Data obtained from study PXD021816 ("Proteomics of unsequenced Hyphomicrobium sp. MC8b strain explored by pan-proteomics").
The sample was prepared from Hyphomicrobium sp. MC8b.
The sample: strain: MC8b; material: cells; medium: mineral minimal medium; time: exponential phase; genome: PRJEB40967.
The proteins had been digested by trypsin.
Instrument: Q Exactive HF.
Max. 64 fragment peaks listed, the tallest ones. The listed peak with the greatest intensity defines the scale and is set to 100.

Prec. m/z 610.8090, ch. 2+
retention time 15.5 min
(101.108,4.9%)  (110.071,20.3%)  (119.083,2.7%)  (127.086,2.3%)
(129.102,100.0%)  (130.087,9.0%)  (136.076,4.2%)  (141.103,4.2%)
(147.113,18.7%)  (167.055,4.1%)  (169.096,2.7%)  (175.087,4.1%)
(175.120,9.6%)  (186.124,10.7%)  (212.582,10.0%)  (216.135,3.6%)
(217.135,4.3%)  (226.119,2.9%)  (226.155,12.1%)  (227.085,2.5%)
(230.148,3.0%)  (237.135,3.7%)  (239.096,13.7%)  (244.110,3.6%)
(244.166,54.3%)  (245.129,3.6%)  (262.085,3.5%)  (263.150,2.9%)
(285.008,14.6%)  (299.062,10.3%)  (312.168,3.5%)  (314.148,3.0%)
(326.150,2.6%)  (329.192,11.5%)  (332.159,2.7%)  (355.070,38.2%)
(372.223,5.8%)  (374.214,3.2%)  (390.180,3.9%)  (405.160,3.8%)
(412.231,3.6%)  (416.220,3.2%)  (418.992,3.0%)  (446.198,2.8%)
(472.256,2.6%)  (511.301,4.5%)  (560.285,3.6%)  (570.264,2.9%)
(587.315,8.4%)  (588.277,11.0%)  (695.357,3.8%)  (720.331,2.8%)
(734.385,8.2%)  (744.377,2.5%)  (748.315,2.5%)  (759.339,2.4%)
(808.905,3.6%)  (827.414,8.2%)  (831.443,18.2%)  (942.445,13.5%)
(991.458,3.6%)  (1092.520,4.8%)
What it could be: {"KTC[Carbamidomethyl]PFSGAGAPK": "almost certain"}
Chemical formula: C53H85N15O16S
Monoisotopic mass: 1219.6019 Da
Bond coverage: 8 of 11
Protein: Small ribosomal subunit protein bS18 (rpsR, A0A1I7NWH7)
Matched peaks:
129.10: y1-H2O
244.17: y2
147.11: y1
831.44: y9
226.16: y2-H2O
130.09: y1-NH3
587.32: y7
734.39: y8
372.22: y4
101.11: a1
1092.52: y11
390.18: b3
405.16: int. C[Carbamidomethyl]PF
991.46: y10
416.22: y9^2
230.15: b2
314.15: int. PFS-H2O
226.12: int. GAP
332.16: int. PFS